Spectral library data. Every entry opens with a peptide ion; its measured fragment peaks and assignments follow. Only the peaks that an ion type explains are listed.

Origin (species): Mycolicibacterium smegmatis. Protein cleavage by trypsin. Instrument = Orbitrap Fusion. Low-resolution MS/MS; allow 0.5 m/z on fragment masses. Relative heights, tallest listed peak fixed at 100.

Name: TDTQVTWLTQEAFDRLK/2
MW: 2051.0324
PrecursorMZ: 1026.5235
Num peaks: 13
159.09 40 imm. W
217.15 73 b2
318.16 58 b3
416.26 53 y3
428.17 64 b4-H2O
446.23 53 b4
545.36 37 b5
678.45 34 y5
749.41 50 y6
878.52 38 y7
1107.68 100 y9
1108.62 37 y9 iso1
1220.78 52 y10
Conf.: 99%

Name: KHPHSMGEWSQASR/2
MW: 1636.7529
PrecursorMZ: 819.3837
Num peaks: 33
175.09 6 y1
245.18 3 y2-NH3
248.18 7 b2-H2O
249.16 8 b2-NH3
266.20 39 b2
333.24 4 y3
345.20 3 b3-H2O
363.16 3 b3
461.24 3 y4
500.32 5 b4
548.28 8 y5
629.49 15 y11-H2O++
638.51 50 y11++
677.98 27 y12-H2O++
686.99 100 y12++
734.34 17 y6
735.38 3 y6 iso1
746.32 31 y13-H2O++
755.51 15 y13++
810.54 5 precursor-H2O++
863.40 4 y7
920.50 20 y8
921.47 3 y8 iso1
1051.56 19 y9
1052.50 4 y9 iso1
1120.53 11 y10-H2O
1138.54 71 y10
1139.53 20 y10 iso1
1275.63 23 y11
1276.56 7 y11 iso1
1354.63 6 y12-H2O
1372.69 88 y12
1373.62 33 y12 iso1
Conf.: 99%

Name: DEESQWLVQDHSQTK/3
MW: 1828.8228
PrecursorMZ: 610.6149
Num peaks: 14
129.07 70 y1-H2O
159.08 46 imm. W
217.16 100 a2
232.20 24 y4++
245.14 44 b2
463.29 22 y4
528.50 26 y9++
600.29 29 y5
715.34 31 y6
728.91 15 y12++
826.40 27 y7-NH3
843.47 27 y7
942.49 31 y8
1055.56 39 y9
Conf.: 99%